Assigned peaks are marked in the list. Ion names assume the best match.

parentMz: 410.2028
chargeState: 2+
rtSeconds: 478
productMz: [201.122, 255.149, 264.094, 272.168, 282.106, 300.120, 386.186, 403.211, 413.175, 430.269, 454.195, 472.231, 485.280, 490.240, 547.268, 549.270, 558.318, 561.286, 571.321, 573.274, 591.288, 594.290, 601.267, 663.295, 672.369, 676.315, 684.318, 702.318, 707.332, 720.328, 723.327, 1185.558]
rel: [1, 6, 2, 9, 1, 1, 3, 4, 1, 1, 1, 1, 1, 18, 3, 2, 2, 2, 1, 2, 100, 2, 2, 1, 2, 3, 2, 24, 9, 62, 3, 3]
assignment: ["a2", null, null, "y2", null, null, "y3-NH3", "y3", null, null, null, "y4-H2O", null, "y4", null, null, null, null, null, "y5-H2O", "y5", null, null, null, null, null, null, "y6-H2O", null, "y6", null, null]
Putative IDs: {"VETSMPR": "99%"}
Mods: none | Calculated mass: 818.3956 Da | Bond coverage: 5 of 6 | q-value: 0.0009 | Neutral mass: 818.391 Da | Order not shown by the fragments: P6-R7

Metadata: The protein sample was treated with trypsin for digestion. Acquisition instrument: timsTOF Pro.